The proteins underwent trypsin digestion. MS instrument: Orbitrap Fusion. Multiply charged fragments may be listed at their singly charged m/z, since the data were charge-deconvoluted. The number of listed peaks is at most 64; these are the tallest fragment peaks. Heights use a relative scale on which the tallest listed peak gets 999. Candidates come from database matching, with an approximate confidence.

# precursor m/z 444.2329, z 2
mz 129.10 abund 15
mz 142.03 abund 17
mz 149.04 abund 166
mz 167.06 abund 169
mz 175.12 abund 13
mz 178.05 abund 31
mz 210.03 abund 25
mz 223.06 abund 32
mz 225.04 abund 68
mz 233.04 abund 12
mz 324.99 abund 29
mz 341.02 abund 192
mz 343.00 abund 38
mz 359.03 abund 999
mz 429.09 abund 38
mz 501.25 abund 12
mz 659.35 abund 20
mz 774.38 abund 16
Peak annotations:
175.12,y1 +R
659.35,y6
774.38,y7 +D
Matches:
1) IDAALNDR: 0.90
Modifications: none
Calculated monoisotopic mass: 886.4508 Da
Precursor mass error: +0.5 ppm
Share of listed intensity explained: 3%
Cleavages seen: 3 of 7
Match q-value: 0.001
Order taken from the database: A3-D7